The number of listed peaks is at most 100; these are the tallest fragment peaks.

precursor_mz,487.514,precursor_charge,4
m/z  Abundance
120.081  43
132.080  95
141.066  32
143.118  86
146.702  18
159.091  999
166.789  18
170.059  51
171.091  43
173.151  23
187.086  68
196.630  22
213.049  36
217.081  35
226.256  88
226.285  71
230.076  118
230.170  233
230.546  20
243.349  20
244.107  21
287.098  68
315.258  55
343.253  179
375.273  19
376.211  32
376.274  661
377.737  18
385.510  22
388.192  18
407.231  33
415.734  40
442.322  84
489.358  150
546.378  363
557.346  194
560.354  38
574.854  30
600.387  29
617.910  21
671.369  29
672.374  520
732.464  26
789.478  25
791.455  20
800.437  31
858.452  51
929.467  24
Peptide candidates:
  [+229.1629]-IVDDWANDGWGLK[+229.1629], 0.99
Backbone bonds with an ion: 10 of 12
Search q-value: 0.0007
Protein: Calnexin (CANX, P27824)
Protein positions: 446-458
Measured neutral mass: 1946.027 Da
Order not fixed by the main ion series: A6-D8
Ion assignments: 159.091 = imm(W), 376.274 = y1, 672.374 = b4, 546.378 = y3, 230.170 = tag ion, 557.346 = b3, 343.253 = b1, 489.358 = y2, 230.076 = ND internal, 442.322 = b2, 287.098 = NDG internal, 315.258 = a1, 858.452 = b5, 732.464 = y4, 789.478 = y5, 244.107 = GW internal

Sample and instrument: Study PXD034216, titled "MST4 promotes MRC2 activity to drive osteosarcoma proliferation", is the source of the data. Sampled organism(s): Homo sapiens. The proteins had been digested by trypsin. The measurements used Orbitrap Fusion as the mass spectrometer and HCD for fragmentation.